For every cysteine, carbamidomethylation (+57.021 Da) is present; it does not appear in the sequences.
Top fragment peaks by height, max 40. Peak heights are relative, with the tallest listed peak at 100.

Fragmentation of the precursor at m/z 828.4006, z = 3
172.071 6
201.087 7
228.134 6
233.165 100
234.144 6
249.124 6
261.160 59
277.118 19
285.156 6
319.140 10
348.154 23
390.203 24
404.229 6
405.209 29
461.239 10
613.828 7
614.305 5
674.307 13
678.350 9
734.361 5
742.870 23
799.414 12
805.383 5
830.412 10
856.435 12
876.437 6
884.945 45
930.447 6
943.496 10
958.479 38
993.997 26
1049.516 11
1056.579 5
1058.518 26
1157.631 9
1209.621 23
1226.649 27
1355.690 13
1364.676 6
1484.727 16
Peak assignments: none
Leading candidate: no reliable match

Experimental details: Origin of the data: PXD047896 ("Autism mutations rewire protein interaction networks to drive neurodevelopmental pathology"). Taxon: Homo sapiens. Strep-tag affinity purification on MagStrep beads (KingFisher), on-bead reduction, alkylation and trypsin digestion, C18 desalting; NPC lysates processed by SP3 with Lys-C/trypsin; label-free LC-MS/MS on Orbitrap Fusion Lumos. The protease here was trypsin. Note that fragmentation was by HCD.